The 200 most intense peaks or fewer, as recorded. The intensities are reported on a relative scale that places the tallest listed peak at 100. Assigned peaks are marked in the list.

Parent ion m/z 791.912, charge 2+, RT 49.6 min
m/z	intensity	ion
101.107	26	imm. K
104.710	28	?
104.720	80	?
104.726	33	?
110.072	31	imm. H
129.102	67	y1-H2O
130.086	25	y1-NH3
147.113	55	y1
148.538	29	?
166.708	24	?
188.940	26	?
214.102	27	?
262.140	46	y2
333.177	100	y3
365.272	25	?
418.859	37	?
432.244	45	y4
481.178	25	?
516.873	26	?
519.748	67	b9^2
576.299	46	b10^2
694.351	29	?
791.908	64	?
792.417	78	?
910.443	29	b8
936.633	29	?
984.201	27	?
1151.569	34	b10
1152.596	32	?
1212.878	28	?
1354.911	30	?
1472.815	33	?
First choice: RTLHAESDQLVADK - 90%
Formula: C66H111N21O24
Monoisotopic mass: 1581.8111 Da
Matched intensity: 45%
Backbone bonds with an ion: 6 of 13
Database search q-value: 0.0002
Protein match: Triosephosphate isomerase (tpiA, Q7WCQ5)
Protein's organism: Bordetella bronchiseptica
Observed mass: 1581.809 Da

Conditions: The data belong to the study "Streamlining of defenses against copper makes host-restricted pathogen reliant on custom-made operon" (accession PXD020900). The sample analysed here came from Bordetella bronchiseptica. The sample: material: cells; medium: Stainer-Scholte medium. Proteins were cut into peptides with trypsin. The data come from Q Exactive.